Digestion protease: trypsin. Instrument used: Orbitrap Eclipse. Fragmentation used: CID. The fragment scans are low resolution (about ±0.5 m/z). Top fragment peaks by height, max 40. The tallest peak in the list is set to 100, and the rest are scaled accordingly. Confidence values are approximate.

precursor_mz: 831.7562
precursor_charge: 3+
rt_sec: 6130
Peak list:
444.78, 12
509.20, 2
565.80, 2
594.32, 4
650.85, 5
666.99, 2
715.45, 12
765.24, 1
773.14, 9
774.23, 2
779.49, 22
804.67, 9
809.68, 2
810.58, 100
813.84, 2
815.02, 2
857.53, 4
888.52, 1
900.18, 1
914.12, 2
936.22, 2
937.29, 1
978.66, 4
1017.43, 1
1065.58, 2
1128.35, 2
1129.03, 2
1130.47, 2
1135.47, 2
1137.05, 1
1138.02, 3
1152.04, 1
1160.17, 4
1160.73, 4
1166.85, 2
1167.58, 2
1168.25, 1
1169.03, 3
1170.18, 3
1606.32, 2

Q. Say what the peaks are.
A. 444.78 -> b5^2, 565.80 -> b7^2, 594.32 -> b8^2, 650.85 -> b9^2, 715.45 -> b10^2, 773.14 -> b4, 774.23 -> b4 M+1, 779.49 -> b11^2, 857.53 -> b13^2, 936.22 -> y8, 937.29 -> y8 M+1, 978.66 -> b15^2, 1160.17 -> b18^2

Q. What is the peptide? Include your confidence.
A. [+304.2071]-RPNTDELGLEQVGIEM[+15.9949]TDR - confident, 99%

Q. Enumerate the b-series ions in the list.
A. b4, b5, b7, b8, b9, b10, b11, b13, b15 and b18.